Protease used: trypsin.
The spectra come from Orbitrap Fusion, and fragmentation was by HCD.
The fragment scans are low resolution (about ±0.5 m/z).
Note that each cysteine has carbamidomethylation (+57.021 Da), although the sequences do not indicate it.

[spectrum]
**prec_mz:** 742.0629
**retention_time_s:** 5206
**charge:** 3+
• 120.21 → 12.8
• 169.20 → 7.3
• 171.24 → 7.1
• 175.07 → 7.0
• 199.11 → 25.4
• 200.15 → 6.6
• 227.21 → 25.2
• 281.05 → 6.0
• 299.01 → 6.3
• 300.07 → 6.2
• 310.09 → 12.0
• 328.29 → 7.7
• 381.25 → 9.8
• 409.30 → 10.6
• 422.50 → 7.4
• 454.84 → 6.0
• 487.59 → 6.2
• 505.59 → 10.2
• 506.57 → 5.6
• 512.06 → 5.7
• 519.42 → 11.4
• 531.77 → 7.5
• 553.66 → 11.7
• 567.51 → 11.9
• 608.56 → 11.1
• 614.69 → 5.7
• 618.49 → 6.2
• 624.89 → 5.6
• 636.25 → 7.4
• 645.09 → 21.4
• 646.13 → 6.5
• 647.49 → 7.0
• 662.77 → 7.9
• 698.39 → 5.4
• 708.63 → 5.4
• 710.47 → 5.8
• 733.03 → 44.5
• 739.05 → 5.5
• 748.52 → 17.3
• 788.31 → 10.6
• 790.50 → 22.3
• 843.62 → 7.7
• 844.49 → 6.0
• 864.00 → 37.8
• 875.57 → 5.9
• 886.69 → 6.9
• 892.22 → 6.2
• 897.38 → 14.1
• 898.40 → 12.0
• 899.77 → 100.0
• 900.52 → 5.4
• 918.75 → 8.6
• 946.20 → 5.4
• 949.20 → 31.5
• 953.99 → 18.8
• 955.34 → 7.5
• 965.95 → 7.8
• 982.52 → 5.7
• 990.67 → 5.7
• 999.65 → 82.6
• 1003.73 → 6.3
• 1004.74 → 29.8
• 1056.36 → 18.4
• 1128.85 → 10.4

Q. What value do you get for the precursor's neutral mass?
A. It comes to 2223.167 Da, via (m/z − 1.00728) × 3.

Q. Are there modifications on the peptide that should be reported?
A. None to report.

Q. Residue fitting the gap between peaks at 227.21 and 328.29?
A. For a gap of 101.08, the match is threonine (T), with residue mass 101.05.

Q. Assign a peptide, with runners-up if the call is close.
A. ILTVAFDGGGRFELPAEYLR (prob. 0.99)

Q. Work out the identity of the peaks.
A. 120.21: F immonium, 175.07: y(1), 199.11: a(2), 227.21: b(2), 328.29: b(3), 409.30: b(4)-18 or b(8)^2, 647.49: y(10)^2, 733.03: y(13)^2, 739.05: b(14)^2, 748.52: y(6), 790.50: y(14)^2, 864.00: y(15)^2, 899.77: y(16)^2, 949.20: y(17)^2, 999.65: y(18)^2, 1056.36: y(19)^2

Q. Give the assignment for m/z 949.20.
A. m/z 949.20 is labelled y(17)^2, which refers to the last 17 residues (VAFDGGGRFELPAEYLR), charge 2+.